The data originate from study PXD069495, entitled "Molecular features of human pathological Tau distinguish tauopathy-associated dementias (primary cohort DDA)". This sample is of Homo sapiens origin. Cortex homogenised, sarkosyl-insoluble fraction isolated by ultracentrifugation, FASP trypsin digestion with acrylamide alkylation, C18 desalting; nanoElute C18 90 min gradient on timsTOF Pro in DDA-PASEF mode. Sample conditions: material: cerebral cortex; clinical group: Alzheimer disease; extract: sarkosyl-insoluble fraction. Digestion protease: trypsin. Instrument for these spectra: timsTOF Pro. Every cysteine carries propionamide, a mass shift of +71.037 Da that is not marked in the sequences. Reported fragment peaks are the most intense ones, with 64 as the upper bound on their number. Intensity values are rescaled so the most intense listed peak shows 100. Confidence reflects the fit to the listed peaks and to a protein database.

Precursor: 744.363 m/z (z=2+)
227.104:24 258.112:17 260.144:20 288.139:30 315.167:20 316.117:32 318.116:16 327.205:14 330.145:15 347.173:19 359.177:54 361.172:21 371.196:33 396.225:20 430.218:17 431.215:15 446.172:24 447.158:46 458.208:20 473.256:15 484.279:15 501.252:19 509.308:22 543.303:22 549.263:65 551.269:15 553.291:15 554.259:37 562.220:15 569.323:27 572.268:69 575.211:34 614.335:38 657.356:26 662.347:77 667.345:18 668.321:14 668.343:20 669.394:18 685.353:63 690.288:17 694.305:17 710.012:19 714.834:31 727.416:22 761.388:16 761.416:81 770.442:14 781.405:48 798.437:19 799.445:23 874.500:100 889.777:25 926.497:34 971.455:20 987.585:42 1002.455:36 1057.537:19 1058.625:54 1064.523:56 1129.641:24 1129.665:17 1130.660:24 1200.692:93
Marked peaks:
mz,ion
562.220,y5
258.112,b3 +DAA
371.196,b4 +I
572.268,b6 +NS
685.353,b7 +L
798.437,b8 +L
926.497,b9 +Q
1057.537,b10 +M
227.104,y2-H2O
554.259,b6-H2O
667.345,b7-H2O
668.321,b7-NH3
781.405,b8-NH3
657.356,a7
770.442,a8
315.167,int INS
316.117,int GEE
318.116,int MGE
446.172,int QMGE
447.158,int MGEE
ID: DAAINSLLQMGEEP, secure, 99%
Modified residues: none | Molecular formula: C62H102N16O24S | Share of listed intensity explained: 30% | Bond coverage: 7 of 13 | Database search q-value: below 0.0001 | Protein: Toll-interacting protein (TOLLIP, Q9H0E2) | Order not shown by the fragments: D1-A3, N5-S6, G11-P14
Looks chimeric with: CLAAALIVLTESGR/2 at m/z 744.42, with b2 288.139, b3 359.177, b5 501.252, y5 549.263, b6 614.335, y6 662.347, b7 727.416, y7 761.416, y8 874.500, y9 987.585, y10 1058.625, y11 1129.665, y12 1200.692